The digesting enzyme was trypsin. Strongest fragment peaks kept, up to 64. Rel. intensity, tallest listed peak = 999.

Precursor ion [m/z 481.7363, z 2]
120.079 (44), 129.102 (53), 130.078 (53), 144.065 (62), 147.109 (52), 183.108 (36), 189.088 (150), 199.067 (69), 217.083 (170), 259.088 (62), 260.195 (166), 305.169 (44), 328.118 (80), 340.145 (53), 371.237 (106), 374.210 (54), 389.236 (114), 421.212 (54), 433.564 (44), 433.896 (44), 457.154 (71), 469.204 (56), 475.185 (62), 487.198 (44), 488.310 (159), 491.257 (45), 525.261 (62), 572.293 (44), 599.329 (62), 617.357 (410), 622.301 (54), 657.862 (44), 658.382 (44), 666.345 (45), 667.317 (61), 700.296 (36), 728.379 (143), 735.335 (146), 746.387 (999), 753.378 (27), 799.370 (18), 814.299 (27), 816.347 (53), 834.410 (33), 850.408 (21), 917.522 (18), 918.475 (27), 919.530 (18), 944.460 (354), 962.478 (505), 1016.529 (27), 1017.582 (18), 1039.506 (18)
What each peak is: [(129.102, "y1-H2O"), (147.109, "y1"), (189.088, "a2"), (199.067, "b2-H2O"), (217.083, "b2"), (260.195, "y2"), (328.118, "b3-H2O"), (389.236, "y3"), (457.154, "b4-H2O"), (487.198, "int EEVE"), (488.310, "y4"), (599.329, "y5-H2O"), (617.357, "y5"), (728.379, "y6-H2O"), (746.387, "y6"), (816.347, "b7")]
Best hit: DTEEVELK (very strong)
Mods: none
Share of listed intensity explained: 53%
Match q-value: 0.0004
Residues whose order the peaks leave open: D1-T2